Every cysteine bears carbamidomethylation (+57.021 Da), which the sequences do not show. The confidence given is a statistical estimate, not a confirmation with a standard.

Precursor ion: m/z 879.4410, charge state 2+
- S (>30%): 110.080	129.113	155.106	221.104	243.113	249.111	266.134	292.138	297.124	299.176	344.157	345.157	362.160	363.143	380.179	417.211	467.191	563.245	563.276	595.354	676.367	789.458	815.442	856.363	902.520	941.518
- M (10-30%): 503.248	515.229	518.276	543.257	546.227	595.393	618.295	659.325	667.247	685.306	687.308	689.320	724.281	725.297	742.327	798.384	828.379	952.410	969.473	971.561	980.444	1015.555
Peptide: HQNYQNALILGSGGSAK
Reliability: good
Calculated monoisotopic mass: 1756.8856 Da
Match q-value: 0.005
Observed mass: 1756.867 Da
Residues the ladder does not order: H1-A7, G11-K17
Explained peaks: 362.160 b3-H2O; 363.143 b3-NH3; 563.276 y7; 659.325 y8-NH3; 676.367 y8; 789.458 y9; 856.363 b7; 902.520 y10; 952.410 b8-NH3

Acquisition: Experimental condition: organism: Helicobacter pylori. Digest: trypsin.